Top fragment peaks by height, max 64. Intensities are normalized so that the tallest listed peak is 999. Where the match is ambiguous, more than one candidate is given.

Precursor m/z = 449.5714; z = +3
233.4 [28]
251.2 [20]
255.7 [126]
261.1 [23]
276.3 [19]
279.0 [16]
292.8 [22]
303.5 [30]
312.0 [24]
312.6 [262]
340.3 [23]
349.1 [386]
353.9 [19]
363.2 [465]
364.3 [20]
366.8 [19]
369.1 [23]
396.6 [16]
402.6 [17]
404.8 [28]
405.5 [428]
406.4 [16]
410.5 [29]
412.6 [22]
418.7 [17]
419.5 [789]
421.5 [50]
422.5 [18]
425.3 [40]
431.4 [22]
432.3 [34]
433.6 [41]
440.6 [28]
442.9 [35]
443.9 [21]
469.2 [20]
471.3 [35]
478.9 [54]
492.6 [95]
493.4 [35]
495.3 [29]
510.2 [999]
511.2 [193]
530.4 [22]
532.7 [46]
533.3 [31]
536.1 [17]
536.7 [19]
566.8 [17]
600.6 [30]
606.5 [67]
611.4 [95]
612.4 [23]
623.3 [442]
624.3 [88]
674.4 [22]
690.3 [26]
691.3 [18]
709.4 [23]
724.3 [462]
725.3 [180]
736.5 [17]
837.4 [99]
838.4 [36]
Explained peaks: 510.2 = y4; 255.7 = y4 2+; 623.3 = y5 +L; 312.6 = y5 2+; 478.9 = y8 2+ +YGL; 611.4 = b5; 724.3 = b6 +L; 837.4 = b7 +L; 419.5 = b7 2+; 492.6 = b8 2+ +F; 363.2 = y3 or a3; 511.2 = y4 13C; 612.4 = b5 13C; 624.3 = y5 13C; 725.3 = b6 13C; 838.4 = b7 13C
Sequence: FKDYGLLFSEK (prob. 0.99)
PTMs: none
Calculated mass: 1345.6918 Da
Mass error: +0.4 ppm
Matched intensity: 69%
Bond coverage: 5 of 10
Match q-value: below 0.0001
Protein: Voltage-dependent anion-selective channel (BEMITA_LOCUS10829, A0A9P0G139)
Position in protein: 72-82
Species: Bemisia tabaci

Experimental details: The sample under study is from Bemisia tabaci. Sample conditions: material: whole adult insects; medium: cotton seedlings. For digestion, trypsin was used. These spectra were measured on LTQ Orbitrap Velos. Low-resolution MS/MS; allow 0.5 m/z on fragment masses.